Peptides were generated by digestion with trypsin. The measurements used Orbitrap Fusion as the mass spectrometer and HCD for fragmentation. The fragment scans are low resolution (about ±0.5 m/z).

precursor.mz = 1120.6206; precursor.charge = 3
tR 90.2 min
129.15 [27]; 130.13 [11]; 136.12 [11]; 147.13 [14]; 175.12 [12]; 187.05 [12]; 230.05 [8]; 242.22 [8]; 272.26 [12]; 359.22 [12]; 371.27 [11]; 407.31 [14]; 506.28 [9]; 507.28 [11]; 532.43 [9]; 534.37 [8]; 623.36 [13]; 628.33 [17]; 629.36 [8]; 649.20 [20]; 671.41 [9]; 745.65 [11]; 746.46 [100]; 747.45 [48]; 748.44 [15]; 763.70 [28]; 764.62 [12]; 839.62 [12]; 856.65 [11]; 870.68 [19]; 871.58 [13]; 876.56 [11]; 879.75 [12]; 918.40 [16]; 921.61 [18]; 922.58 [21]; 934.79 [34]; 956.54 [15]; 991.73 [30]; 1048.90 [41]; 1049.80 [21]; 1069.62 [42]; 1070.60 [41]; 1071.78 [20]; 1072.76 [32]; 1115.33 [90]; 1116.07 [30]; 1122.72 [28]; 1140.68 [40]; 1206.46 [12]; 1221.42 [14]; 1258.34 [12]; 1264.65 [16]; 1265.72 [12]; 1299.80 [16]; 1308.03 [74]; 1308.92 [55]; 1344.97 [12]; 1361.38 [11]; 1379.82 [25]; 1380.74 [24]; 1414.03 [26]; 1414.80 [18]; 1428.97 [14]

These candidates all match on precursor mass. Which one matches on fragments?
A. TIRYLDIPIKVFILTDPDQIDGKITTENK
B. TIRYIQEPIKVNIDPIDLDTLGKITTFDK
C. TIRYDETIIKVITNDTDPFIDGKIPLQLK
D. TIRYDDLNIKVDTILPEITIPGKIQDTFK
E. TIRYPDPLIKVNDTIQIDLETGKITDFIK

E. b and y ions matched to peaks: 8 for A, 5 for B, 9 for C, 10 for D and 20 for E.

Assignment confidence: 99%
Annotation:
746.46  b6
1308.03  y23(2+)
747.45  b6 M+1
1069.62  b9
1048.90  b18(2+)
934.79  b16(2+)
763.70  b13(2+)
129.15  y1-H2O
1414.03  y25(2+)
1379.82  y12
1380.74  y12 M+1
649.20  b11(2+)
870.68  b15(2+)
921.61  y8
918.40  y16(2+)
1264.65  y11
956.54  b8
407.31  y3
147.13  y1
623.36  y5
1265.72  y11 M+1
371.27  b3
136.12  imm. Y
534.37  b4
242.22  y2-H2O